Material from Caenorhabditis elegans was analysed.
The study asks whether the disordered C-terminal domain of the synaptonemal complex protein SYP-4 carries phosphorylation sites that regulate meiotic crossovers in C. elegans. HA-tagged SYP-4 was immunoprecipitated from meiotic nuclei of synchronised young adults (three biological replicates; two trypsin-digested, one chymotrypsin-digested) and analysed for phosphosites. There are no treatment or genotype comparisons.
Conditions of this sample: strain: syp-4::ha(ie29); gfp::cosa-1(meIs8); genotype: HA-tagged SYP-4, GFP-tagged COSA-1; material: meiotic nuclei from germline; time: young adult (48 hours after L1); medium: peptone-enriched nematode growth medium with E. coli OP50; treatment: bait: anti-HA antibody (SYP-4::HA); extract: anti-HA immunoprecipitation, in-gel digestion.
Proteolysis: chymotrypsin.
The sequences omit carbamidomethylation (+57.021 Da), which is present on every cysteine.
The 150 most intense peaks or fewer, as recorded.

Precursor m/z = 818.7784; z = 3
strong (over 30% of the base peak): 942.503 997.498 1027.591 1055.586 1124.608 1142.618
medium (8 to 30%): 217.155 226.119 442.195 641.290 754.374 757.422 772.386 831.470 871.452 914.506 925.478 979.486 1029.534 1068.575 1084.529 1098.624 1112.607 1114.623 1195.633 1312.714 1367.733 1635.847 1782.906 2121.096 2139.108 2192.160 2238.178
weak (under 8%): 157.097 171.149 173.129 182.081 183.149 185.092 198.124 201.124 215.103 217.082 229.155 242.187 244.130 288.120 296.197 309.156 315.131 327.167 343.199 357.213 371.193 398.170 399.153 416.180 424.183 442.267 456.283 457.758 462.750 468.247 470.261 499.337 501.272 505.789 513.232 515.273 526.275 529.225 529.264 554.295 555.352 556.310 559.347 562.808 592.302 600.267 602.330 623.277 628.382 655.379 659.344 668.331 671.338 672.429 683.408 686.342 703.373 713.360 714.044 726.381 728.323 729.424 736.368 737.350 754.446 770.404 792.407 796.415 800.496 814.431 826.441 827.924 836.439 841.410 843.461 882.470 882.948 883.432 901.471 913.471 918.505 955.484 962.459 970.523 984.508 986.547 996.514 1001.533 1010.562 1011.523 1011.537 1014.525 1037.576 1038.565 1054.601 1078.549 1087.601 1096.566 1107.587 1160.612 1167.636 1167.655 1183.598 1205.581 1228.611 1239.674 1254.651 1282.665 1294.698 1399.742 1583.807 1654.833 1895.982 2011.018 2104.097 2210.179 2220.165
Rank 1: KTIREEGQISPQTDAQLKDVVV
Estimated probability: 99%
Formula: C105H180N30O37 | Theoretical neutral mass: 2453.3126 Da | Precursor error: +0.3 ppm | Matched intensity: 61% | Backbone bonds with an ion: 15 of 21
Labelled peaks: 157.097 = int SP-CO, 173.129 = int IS-CO, 185.092 = int SP, 198.124 = int PQ-CO, 201.124 = int IS, 215.103 = int DV, 217.082 = int TD, 217.155 = y2, 226.119 = int PQ, 242.187 = int LK, 244.130 = int KD, 288.120 = int TDA, 309.156 = int PQT-H2O, 315.131 = int EGQ, 327.167 = int PQT, 343.199 = int KDV, 357.213 = int LKD, 416.180 = int QTDA, 442.195 = int PQTD, 442.267 = int KDVV, 456.283 = int LKDV, 462.750 = b8-H2O(2+), 499.337 = b4, 513.232 = int PQTDA, 559.347 = y5, 562.808 = b10-H2O(2+), 628.382 = b5, 641.290 = int PQTDAQ, 672.429 = y6, 726.381 = b13-NH3(2+), 729.424 = a6, 757.422 = b6, 792.407 = b14(2+), 800.496 = y7, 827.924 = b15(2+), 882.948 = b16-H2O(2+), 914.506 = a8, 925.478 = b8-NH3, 942.503 = b8, 986.547 = y9, 1027.591 = a9, 1037.576 = b9-H2O, 1038.565 = b9-NH3, 1055.586 = b9, 1087.601 = y10, 1114.623 = a10, 1124.608 = b10-H2O, 1142.618 = b10, 1160.612 = b21-NH3(2+), 1239.674 = b11, 1294.698 = y12-H2O, 1312.714 = y12, 1367.733 = b12, 1399.742 = y13, 1583.807 = b14, 1654.833 = b15, 1782.906 = b16, 1895.982 = b17, 2121.096 = b19-H2O, 2139.108 = b19, 2210.179 = a20, 2220.165 = b20-H2O, 2238.178 = b20